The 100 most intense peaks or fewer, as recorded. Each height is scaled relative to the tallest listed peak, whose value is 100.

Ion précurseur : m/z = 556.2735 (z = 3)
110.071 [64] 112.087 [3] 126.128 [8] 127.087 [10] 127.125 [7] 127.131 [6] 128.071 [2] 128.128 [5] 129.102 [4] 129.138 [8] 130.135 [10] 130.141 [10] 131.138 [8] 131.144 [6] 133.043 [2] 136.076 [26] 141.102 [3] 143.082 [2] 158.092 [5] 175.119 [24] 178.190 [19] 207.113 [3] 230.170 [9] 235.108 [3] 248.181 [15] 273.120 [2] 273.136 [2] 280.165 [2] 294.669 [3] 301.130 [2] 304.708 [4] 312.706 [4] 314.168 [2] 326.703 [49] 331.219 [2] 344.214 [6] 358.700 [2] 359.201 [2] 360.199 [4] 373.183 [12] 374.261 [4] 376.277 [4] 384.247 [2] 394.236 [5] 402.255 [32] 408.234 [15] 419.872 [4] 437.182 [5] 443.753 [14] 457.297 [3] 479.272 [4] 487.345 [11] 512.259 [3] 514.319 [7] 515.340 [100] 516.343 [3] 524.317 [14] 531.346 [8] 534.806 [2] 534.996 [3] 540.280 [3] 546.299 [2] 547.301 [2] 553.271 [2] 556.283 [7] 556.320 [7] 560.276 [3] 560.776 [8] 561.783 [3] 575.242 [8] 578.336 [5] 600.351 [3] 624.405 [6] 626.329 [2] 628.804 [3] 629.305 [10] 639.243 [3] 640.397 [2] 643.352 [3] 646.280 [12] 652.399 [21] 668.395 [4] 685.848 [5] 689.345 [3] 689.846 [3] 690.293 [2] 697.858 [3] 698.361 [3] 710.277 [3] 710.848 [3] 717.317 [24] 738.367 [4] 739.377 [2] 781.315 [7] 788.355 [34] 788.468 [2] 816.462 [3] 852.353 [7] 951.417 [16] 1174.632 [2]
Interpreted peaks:
- y1 +R, 175.119
- y3 +M(+15.99)D, 437.182
- y5 +SD, 639.243
- y6 +A, 710.277
- y7 +A, 781.315
- y8 +A, 852.353
- b1 +(+229.16)-T, 331.219
- b2 +A, 402.255
- b3 +L, 515.340
- b4 +H, 652.399
- b4++, 326.703
- b5++ +Y, 408.234
- b6++ +A, 443.753
- b7++ +A, 479.272
- y1-NH3, 158.092
- y2-NH3, 273.120
- y3-CH4SO, 373.183
- y5-CH4SO, 575.242
- y6-CH4SO, 646.280
- y7-CH4SO, 717.317
- y8-CH4SO, 788.355
- y9-CH4SO, 951.417
- b2-H2O, 384.247
- a2, 374.261
- a3, 487.345
- a4, 624.405
- AA internal, 143.082
- YA-CO internal, 207.113
- YA internal, 235.108
- HY-CO internal, 273.136
- HY internal, 301.130
- imm(H), 110.071
- imm(R-NH3), 112.087
- imm(Y), 136.076
- whole tag, 230.170
- tag reporter, 126.128
- tag reporter, 127.125
- tag reporter, 127.131
- tag reporter, 128.128
- tag reporter, 129.138
- tag reporter, 130.135
- tag reporter, 130.141
- tag reporter, 131.138
- tag reporter, 131.144
- b3 isotope, 516.343
Putative peptide: (+229.16)-TALHYAAASDM(+15.99)DR, 0.99
Share of listed intensity explained: 72%; Backbone bonds with an ion: 10 of 12; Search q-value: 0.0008; Protein match: Serine/threonine-protein phosphatase 6 regulatory ankyrin repeat subunit B (ANKRD44, Q8N8A2); Residues: 473-485; Protein's organism: Homo sapiens; Precursor neutral mass: 1665.799 Da; Residues whose order the peaks leave open: S9-D10, M11-D12

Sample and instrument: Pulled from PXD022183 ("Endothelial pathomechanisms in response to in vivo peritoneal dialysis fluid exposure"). Source organism: Homo sapiens. The study examines how exposure to conventional glucose-based peritoneal dialysis fluid changes the proteome of peritoneal vascular endothelium. Omental arterioles were micro-dissected from biopsies of children on peritoneal dialysis and of age-matched controls with normal renal function, then compared by TMT multiplexed proteomics; a parallel in vitro endothelial cell model tested dialysis fluid with and without alanyl-glutamine. Enzyme: trypsin. Fragmentation by HCD; spectra measured on Q Exactive.